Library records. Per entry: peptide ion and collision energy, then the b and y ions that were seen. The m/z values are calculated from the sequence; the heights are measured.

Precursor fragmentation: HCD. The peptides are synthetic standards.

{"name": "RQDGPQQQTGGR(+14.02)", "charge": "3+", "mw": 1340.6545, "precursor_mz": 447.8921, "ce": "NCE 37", "mz_values": [189.135, 285.167, 303.178, 400.194, 404.225, 457.215, 532.284, 660.342, 682.327], "intensity_values": [180, 120, 290, 380, 380, 999, 150, 120, 190], "label": ["y1+", "b2+", "y3+", "b3+", "y4+", "b4+", "y5+", "y6+", "b6+"]}

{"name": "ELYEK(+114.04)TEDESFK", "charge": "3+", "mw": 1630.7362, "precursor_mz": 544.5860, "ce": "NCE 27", "mz_values": [147.113, 243.134, 294.181, 313.145, 377.666, 381.213, 389.193, 406.197, 428.190, 510.256, 535.240, 549.259, 613.780, 625.283, 695.312, 751.854, 754.325, 777.378, 855.373, 1097.511, 1226.554], "intensity_values": [120, 130, 130, 30, 10, 270, 80, 30, 90, 270, 190, 619, 180, 999, 739, 50, 719, 10, 689, 90, 20], "label": ["y1+", "b2+", "y2+", "y5++", "y6++", "y3+", "b5++", "b3+", "y7++", "y4+", "b4+", "y8++", "y9++", "y5+", "y10++", "y11++", "y6+", "b5+", "y7+", "y8+", "y9+"]}

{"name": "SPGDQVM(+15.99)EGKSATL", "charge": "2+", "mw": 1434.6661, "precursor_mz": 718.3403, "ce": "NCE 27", "mz_values": [185.092, 233.150, 242.114, 357.140, 485.199, 566.751, 576.335, 584.267, 602.269, 652.793, 674.824, 705.378, 731.303, 852.413, 860.345, 951.482, 1045.462, 1079.540, 1194.567, 1203.531, 1251.589], "intensity_values": [333, 777, 222, 555, 444, 333, 333, 555, 444, 888, 999, 222, 222, 666, 222, 444, 222, 222, 111, 333, 222], "label": ["b2+", "y2+", "b3+", "b4+", "b5+", "b11++", "y6+", "b6+", "b12++", "b13++", "y13++", "y7+", "b7+", "y8+", "b8+", "y9+", "b10+", "y10+", "y11+", "b12+", "y12+"]}

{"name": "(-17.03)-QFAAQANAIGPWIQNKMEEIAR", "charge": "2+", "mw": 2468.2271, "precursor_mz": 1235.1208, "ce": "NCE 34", "mz_values": [175.119, 246.156, 330.145, 359.240, 401.182, 488.283, 529.241, 600.278, 617.325, 709.366, 714.321, 748.366, 757.893, 785.358, 786.404, 842.946, 876.461, 878.464, 898.442, 935.486, 971.004, 990.504, 1118.562, 1231.646, 1417.726, 1514.778, 1571.800, 1684.884, 1755.921, 1852.916, 1869.964, 1941.001], "intensity_values": [140, 70, 420, 110, 579, 140, 440, 470, 100, 20, 110, 150, 140, 829, 380, 90, 80, 60, 20, 30, 20, 200, 300, 180, 50, 350, 999, 210, 110, 30, 90, 50], "label": ["y1+", "y2+", "b3+", "y3+", "b4+", "y4+", "b5+", "b6+", "y5+", "y11++", "b7+", "y6+", "y12++", "b8+", "y13++", "y14++", "y7+", "y15++", "b9+", "y16++", "y17++", "y8+", "y9+", "y10+", "y11+", "y12+", "y13+", "y14+", "y15+", "b17+", "y16+", "y17+"]}

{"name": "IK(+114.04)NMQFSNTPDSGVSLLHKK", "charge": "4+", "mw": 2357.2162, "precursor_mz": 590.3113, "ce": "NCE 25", "mz_values": [147.113, 275.208, 301.160, 356.229, 363.237, 365.189, 394.228, 412.267, 438.723, 470.272, 482.239, 484.798, 542.311, 543.958, 590.838, 601.313, 641.362, 698.383, 725.467, 729.371, 741.899, 749.051, 815.433, 876.440, 968.589, 1180.668], "intensity_values": [30, 20, 30, 30, 10, 100, 50, 30, 80, 40, 50, 30, 30, 60, 999, 100, 250, 330, 40, 310, 430, 30, 350, 80, 30, 60], "label": ["y1+", "y2+", "b4++", "b2+", "y6++", "b5++", "y11+++", "y3+", "b6++", "b3+", "b7++", "y9++", "y10++", "y15+++", "y11++", "b4+", "y12++", "y13++", "y6+", "b5+", "y14++", "y19+++", "y15++", "b6+", "y9+", "y11+"]}

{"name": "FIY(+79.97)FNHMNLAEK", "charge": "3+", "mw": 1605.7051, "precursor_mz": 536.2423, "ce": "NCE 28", "mz_values": [147.113, 261.160, 276.155, 347.193, 421.713, 451.683, 460.277, 478.735, 504.189, 552.269, 574.225, 574.320, 630.767, 673.784, 705.360, 730.326, 842.419, 956.462], "intensity_values": [160, 80, 100, 60, 50, 60, 20, 70, 60, 60, 50, 80, 20, 999, 90, 280, 30, 20], "label": ["y1+", "b2+", "y2+", "y3+", "y7++", "b6++", "y4+", "y8++", "b3+", "y9++", "b8++", "y5+", "b9++", "y10++", "y6+", "y11++", "y7+", "y8+"]}

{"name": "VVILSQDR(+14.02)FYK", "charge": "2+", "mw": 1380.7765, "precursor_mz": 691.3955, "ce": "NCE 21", "mz_values": [147.113, 199.144, 310.176, 312.228, 425.312, 535.785, 592.327, 627.361, 641.861, 755.430, 957.479, 1070.563, 1072.615, 1183.647, 1235.678], "intensity_values": [140, 260, 130, 420, 140, 200, 999, 709, 150, 500, 519, 250, 190, 200, 250], "label": ["y1+", "b2+", "y2+", "b3+", "b4+", "y8++", "y9++", "y4+", "y10++", "b7+", "y7+", "y8+", "b9+", "y9+", "b10+"]}

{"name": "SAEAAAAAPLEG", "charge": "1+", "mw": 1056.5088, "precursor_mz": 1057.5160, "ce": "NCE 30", "mz_values": [359.156, 415.219, 430.193, 486.256, 501.230, 572.267, 643.305], "intensity_values": [110, 999, 300, 390, 609, 999, 410], "label": ["b4+", "y4+", "b5+", "y5+", "b6+", "b7+", "b8+"]}

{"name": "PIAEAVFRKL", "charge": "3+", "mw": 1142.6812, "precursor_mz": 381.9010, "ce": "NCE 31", "mz_values": [132.102, 211.144, 260.197, 282.181, 331.721, 367.240, 411.224, 416.298, 431.761, 467.279, 482.261, 523.821, 563.366, 662.435, 733.472, 862.515, 933.552], "intensity_values": [40, 250, 60, 230, 80, 170, 230, 150, 90, 340, 220, 60, 999, 350, 569, 300, 250], "label": ["y1+", "b2+", "y2+", "b3+", "y5++", "y6++", "b4+", "y3+", "y7++", "y8++", "b5+", "y9++", "y4+", "y5+", "y6+", "y7+", "y8+"]}

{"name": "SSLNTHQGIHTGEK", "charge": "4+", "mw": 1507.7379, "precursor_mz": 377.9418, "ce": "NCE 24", "mz_values": [147.113, 175.071, 276.155, 286.145, 333.177, 369.856, 402.198, 407.871, 434.225, 435.227, 445.565, 474.576, 503.757, 554.281, 571.283, 611.302, 617.302, 741.389, 869.448], "intensity_values": [220, 370, 60, 120, 60, 60, 140, 609, 340, 70, 919, 529, 410, 460, 140, 999, 70, 120, 120], "label": ["y1+", "b2+", "y2+", "y5++", "y3+", "y10+++", "b4+", "y11+++", "y4+", "y8++", "y12+++", "y13+++", "y9++", "y10++", "y5+", "y11++", "b12++", "y7+", "y8+"]}